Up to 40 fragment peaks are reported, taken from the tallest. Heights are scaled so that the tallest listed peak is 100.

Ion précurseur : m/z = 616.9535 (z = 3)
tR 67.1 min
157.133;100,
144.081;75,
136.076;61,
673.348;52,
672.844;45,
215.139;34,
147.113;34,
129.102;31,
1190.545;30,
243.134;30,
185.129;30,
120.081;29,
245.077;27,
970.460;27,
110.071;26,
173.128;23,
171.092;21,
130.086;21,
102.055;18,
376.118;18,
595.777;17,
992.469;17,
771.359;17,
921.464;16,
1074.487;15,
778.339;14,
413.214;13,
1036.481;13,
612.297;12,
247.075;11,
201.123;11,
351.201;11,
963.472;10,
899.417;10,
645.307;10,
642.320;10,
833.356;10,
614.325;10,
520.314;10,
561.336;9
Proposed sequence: AIEDMVGYAQETQHEK
Est. probability: 99%
PTMs: none; Elemental formula: C78H121N21O29S; Theoretical neutral mass: 1847.8360 Da; Explained intensity: 60%; Protein match: 26S proteasome non-ATPase regulatory subunit 1 (PSMD1, Q99460); Protein positions: 528-543; Taxon: Homo sapiens; Neutral mass: 1847.839 Da; Order taken from the database: A1-I2, E3-M5, G7-Y8, T12-Q13, H14-E15
Identified fragments:
157.133;100 <a2>,
144.081;75 <?>,
136.076;61 <imm Y>,
673.348;52 <?>,
672.844;45 <?>,
215.139;34 <int IE-CO>,
147.113;34 <y1>,
129.102;31 <y1-H2O>,
1190.545;30 <y10>,
243.134;30 <int IE>,
185.129;30 <b2>,
120.081;29 <?>,
245.077;27 <int ED>,
970.460;27 <y8>,
110.071;26 <imm H>,
173.128;23 <?>,
171.092;21 <?>,
130.086;21 <y1-NH3>,
102.055;18 <imm E>,
376.118;18 <int EDM>,
595.777;17 <y10²⁺>,
992.469;17 <?>,
771.359;17 <y6>,
921.464;16 <?>,
1074.487;15 <?>,
778.339;14 <b14-H2O²⁺>,
413.214;13 <y3>,
1036.481;13 <?>,
612.297;12 <?>,
247.075;11 <int DM>,
201.123;11 <?>,
351.201;11 <?>,
963.472;10 <?>,
899.417;10 <y7>,
645.307;10 <y11²⁺>,
642.320;10 <y5>,
833.356;10 <?>,
614.325;10 <?>,
520.314;10 <?>,
561.336;9 <?>

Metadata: The sample was sourced from Homo sapiens. The sample: method: Q Exactive, LC-MS/MS. Fragmented by HCD.